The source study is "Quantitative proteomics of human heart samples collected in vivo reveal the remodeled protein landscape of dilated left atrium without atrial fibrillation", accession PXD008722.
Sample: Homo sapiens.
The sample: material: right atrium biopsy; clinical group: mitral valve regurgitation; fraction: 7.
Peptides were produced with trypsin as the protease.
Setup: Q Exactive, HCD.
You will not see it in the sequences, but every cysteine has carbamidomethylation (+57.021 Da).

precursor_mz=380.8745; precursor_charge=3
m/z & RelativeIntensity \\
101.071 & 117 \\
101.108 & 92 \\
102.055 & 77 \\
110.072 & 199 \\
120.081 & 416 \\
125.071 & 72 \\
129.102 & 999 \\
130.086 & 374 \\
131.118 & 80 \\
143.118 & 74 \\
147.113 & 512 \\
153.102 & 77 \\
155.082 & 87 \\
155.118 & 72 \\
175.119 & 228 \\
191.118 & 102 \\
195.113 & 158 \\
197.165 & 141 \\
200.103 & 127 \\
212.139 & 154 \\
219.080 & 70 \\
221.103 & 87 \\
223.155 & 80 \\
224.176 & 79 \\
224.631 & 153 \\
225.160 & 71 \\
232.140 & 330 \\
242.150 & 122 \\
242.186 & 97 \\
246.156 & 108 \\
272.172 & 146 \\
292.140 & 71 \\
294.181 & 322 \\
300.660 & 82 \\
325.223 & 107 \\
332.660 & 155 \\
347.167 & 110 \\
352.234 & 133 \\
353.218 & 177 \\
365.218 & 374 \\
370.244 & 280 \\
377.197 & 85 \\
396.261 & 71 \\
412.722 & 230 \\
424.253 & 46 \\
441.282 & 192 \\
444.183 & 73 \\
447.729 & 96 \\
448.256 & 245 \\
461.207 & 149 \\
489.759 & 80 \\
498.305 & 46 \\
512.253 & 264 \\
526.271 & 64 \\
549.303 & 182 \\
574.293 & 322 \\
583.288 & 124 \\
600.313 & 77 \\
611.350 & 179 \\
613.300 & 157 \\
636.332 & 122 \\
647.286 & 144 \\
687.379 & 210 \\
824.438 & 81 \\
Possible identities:
1. KIQASTM(+15.99)AFK | 99%
Modified residues: oxidation on M7; Precursor mass error: +0.7 ppm; Matched intensity: 53%; Backbone bonds with an ion: 8 of 9; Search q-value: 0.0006; Source protein: Transgelin-2 (TAGLN2, P37802); Position in protein: 79-88; Organism: Homo sapiens; Order not fixed by the main ion series: K1-I2
Assignments:
* 147.113 = y1
* 294.181 = y2
* 365.218 = y3
* 512.253 = y4
* 613.300 = y5
* 242.186 = b2
* 370.244 = b3
* 441.282 = b4
* 129.102 = y1-H2O
* 130.086 = y1-NH3
* 448.256 = y4-CH4SO
* 549.303 = y5-CH4SO
* 636.332 = y6-CH4SO
* 224.176 = b2-H2O
* 225.160 = b2-NH3
* 352.234 = b3-H2O
* 353.218 = b3-NH3
* 424.253 = b4-NH3
* 212.139 = b4-H2O^2
* 611.350 = b6-H2O
* 101.108 = a1
* 101.071 = immonium Q
* 120.081 = immonium F